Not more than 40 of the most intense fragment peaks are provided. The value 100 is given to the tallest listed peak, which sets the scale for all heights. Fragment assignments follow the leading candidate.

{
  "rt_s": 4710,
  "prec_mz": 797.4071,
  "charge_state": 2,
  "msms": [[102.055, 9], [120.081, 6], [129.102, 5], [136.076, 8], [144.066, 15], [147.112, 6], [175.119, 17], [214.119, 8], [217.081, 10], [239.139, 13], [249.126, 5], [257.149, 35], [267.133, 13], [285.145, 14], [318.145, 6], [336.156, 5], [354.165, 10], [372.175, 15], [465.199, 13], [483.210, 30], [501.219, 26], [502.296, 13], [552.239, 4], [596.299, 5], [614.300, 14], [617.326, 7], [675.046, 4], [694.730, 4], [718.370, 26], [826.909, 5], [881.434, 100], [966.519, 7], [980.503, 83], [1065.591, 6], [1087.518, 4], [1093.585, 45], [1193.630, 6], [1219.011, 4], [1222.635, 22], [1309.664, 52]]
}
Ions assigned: immonium E = 102.06, immonium Y = 136.08, a1+ = 144.07, y1+ = 175.12, SE internal = 217.08, a2+ = 257.15, b2-H2O+ = 267.13, b2+ = 285.15, b3-H2O+ = 354.17, b3+ = 372.18, b4-H2O+ = 483.21, b4+ = 501.22, y4+ = 502.30, b5-H2O+ = 596.30, b5+ = 614.30, y5+ = 617.33, y6+ = 718.37, y7+ = 881.43, y8+ = 980.50, y9+ = 1093.59, y10+ = 1222.64, y11+ = 1309.66
Assignment: [+42.0106]-ELSELVYTDVLDR, very high
Chemical formula: C70H112N16O26
Monoisotopic mass: 1592.7934 Da
Source protein: Marginal zone B- and B1-cell-specific protein (MZB1, Q8WU39)
Protein's organism: Homo sapiens

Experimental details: Species of origin: Homo sapiens. Proteolytic enzyme: trypsin. The technique used to fragment the peptides was HCD.